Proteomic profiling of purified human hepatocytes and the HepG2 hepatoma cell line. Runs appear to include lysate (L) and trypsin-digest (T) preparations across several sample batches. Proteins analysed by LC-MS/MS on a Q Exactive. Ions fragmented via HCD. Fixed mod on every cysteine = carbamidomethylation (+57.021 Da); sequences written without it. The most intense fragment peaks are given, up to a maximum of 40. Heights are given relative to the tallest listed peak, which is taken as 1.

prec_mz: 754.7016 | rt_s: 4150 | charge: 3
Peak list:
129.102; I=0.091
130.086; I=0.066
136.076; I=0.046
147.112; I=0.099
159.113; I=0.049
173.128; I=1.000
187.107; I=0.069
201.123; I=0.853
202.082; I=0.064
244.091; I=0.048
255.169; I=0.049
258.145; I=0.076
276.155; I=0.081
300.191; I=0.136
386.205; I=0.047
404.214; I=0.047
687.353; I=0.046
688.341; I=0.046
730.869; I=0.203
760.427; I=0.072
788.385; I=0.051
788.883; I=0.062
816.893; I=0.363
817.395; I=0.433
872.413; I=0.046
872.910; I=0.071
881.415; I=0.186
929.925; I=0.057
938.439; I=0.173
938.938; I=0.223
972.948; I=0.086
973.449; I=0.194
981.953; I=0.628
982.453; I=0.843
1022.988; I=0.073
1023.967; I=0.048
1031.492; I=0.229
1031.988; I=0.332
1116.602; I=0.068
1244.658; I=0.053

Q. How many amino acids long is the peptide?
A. A total of 20 residues.

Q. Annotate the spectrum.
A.
* 147.11 = y1 +K
* 276.16 = y2 +E
* 404.21 = y3 +Q
* 760.43 = y6 +RSL
* 1116.60 = y9 +NEI
* 1244.66 = y10 +Q
* 687.35 = y11++ +E
* 730.87 = y12++ +S
* 788.39 = y13++ +D
* 816.89 = y14++ +G
* 881.42 = y15++ +E
* 938.44 = y16++ +N
* 981.95 = y17++ +S
* 1031.49 = y18++ +V
* 201.12 = b2 +SL
* 300.19 = b3 +V
* 129.10 = y1-H2O
* 130.09 = y1-NH3
* 258.15 = y2-H2O
* 386.21 = y3-H2O
* 872.41 = y15-H2O++
* 872.91 = y15-NH3++
* 972.95 = y17-H2O++
* 173.13 = a2
* 159.11 = internal-VS-CO
* 187.11 = internal-VS
* 202.08 = internal-SN
* 244.09 = internal-NE
* 788.88 = y13++ isotope
* 817.40 = y14++ isotope
* 938.94 = y16++ isotope
* 973.45 = y17-H2O++ isotope
* 982.45 = y17++ isotope
* 1031.99 = y18++ isotope

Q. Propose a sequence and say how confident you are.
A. SLVSNEGDSEQNEIRSLQEK 99%

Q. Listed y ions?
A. y1, y2, y3, y6, y9, y10, y11, y12, y13, y14, y15, y16, y17 and y18.

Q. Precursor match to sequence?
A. theoretical_mz=754.6997; error=+2.6 ppm.

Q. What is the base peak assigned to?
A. At m/z 173.128: a2, corresponding to the first 2 residues (SL), charge 1+, minus CO.

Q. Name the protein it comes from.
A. Inositol 1,4,5-trisphosphate-gated calcium channel ITPR2 (ITPR2, Q14571), residues 2633 to 2652.